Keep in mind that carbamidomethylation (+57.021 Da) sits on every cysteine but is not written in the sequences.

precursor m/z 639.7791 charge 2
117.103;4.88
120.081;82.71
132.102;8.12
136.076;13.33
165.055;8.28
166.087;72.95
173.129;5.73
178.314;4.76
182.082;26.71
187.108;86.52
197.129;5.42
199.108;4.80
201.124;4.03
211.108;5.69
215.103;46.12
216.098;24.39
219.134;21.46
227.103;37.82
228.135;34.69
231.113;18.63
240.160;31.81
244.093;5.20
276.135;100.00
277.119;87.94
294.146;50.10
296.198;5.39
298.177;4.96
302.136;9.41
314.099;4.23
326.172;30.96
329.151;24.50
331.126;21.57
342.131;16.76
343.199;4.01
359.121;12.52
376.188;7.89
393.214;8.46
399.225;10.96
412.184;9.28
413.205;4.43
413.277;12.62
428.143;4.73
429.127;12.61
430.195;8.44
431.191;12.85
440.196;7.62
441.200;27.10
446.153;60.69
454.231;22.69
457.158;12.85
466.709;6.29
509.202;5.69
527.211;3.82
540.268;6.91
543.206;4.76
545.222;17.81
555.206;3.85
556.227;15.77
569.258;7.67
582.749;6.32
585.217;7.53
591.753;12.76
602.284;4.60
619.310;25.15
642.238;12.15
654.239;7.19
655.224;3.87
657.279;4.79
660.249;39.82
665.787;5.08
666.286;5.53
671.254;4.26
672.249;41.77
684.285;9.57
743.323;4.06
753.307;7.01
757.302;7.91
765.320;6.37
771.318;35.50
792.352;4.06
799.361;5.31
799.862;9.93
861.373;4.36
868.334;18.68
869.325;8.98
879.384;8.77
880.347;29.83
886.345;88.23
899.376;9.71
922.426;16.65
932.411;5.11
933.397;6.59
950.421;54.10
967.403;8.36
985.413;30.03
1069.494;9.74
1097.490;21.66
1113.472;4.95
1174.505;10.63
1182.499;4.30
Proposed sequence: DVSQDDPEVQF
Conf.: very strong
Next best: none
Elemental formula: C54H79N13O23
Bonds covered: 9 of 10
Annotated peaks: 166.087 (y1), 294.146 (y2), 393.214 (y3), 619.310 (y5), 215.103 (b2), 302.136 (b3), 430.195 (b4), 545.222 (b5), 660.249 (b6), 757.302 (b7), 886.345 (b8), 985.413 (b9), 1113.472 (b10), 276.135 (y2-H2O), 277.119 (y2-NH3), 376.188 (y3-NH3), 602.284 (y5-NH3), 412.184 (b4-H2O), 527.211 (b5-H2O), 642.238 (b6-H2O), 868.334 (b8-H2O), 869.325 (b8-NH3), 967.403 (b9-H2O), 187.108 (a2), 199.108 (int. PE-CO), 216.098 (int. SQ), 227.103 (int. PE), 228.135 (int. VQ), 244.093 (int. QD), 326.172 (int. PEV), 331.126 (int. SQD), 342.131 (int. DPE), 359.121 (int. QDD), 441.200 (int. DPEV), 446.153 (int. SQDD), 454.231 (int. PEVQ), 457.158 (int. DDPE), 120.081 (immonium F)

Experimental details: This sample is of Homo sapiens origin. Recorded for this sample: method: Orbitrap Fusion Lumos, chymotrypsin digest, EThcD. The protease here was chymotrypsin. Method used for fragmentation: HCD.